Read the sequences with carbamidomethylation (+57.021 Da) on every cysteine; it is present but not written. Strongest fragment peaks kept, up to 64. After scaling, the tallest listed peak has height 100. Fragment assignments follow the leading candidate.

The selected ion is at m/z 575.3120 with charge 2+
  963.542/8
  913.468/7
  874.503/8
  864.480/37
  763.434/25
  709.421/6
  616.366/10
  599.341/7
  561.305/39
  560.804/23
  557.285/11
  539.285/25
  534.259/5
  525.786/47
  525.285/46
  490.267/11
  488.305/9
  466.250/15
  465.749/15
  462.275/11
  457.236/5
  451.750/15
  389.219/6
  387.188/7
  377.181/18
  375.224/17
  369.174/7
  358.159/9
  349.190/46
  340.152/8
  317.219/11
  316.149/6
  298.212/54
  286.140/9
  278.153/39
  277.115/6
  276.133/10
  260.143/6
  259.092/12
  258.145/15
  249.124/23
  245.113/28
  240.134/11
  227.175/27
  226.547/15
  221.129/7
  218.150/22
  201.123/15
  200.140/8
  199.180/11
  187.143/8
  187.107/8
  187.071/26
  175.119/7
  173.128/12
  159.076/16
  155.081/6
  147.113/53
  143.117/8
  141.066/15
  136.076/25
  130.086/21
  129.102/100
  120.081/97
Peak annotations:
| m/z | ion |
|---|---|
| 147.113 | y1 +K |
| 375.224 | y3 +VE |
| 488.305 | y4 +I |
| 616.366 | y5 +Q |
| 763.434 | y6 +F |
| 864.480 | y7 +T |
| 963.542 | y8 +V |
| 187.071 | b2 +AD |
| 286.140 | b3 +V |
| 387.188 | b4 +T |
| 534.259 | b5 +F |
| 129.102 | y1-H2O |
| 130.086 | y1-NH3 |
| 599.341 | y5-NH3 |
| 369.174 | b4-H2O |
| 159.076 | a2 |
| 258.145 | a3 |
| 316.149 | DVT internal |
| 377.181 | TFQ internal |
| 389.219 | FQI internal |
| 490.267 | TFQI internal |
| 120.081 | F immonium |
Best hit: ADVTFQIVEK - 99%
Error: +1.5 ppm | Share of listed intensity explained: 41% | Cleavages seen: 7 of 9 | Source protein: Methyl-accepting chemotaxis protein (Ferpe_0218, H9UA26) | Organism: Fervidobacterium pennivorans | Observed mass: 1148.609 Da | Order not fixed by the main ion series: A1-D2, V8-E9

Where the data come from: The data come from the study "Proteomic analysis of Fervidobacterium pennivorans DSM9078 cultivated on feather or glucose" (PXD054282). Sample origin: Fervidobacterium pennivorans DSM 9078. Experimental condition: strain: DSM 9078; genome: CP003260. The digesting enzyme was trypsin. The mass spectrometer was Orbitrap Exploris 480.